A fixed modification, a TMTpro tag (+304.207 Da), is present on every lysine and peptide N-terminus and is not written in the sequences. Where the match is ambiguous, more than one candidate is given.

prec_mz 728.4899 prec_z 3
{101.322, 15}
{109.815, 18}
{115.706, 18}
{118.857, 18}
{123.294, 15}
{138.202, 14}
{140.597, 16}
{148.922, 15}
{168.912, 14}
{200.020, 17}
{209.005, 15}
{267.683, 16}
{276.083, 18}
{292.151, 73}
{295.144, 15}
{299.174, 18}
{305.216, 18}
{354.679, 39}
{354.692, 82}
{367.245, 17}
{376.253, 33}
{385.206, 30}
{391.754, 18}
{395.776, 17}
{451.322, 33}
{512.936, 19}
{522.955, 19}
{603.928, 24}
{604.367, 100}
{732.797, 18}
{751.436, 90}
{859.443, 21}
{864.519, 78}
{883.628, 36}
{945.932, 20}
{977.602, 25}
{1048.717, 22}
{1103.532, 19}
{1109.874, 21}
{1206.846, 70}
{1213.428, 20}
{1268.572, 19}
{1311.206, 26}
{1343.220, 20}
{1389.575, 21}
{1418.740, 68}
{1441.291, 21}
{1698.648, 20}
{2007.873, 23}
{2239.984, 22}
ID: ALDFILPLIKK
How sure: 99%
Theoretical neutral mass: 2182.4275 Da | Precursor error: +9.3 ppm | Bonds covered: 7 of 10 | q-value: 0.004 | From protein: Collagen alpha-5(VI) chain (Col6a5, A6H584) | Position in protein: 556-566 | Species: Mus musculus | Precursor neutral mass: 2182.448 Da | Order not shown by the fragments: L2-D3, P7-I9
What each peak is: 451.322 y1, 883.628 y2, 1206.846 y5, 603.928 y5^2+, 376.253 b1, 604.367 b3, 751.436 b4, 864.519 b5, 977.602 b6, 305.216 cleaved tag

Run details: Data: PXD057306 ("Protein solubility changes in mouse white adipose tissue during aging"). This sample is of Mus musculus origin. Conditions of this sample: run type: fraction series; material: white adipose tissue; fraction: basic pH reverse phase fraction 34. enzyme=trypsin. Mass spectrometer Q Exactive HF, fragmentation HCD.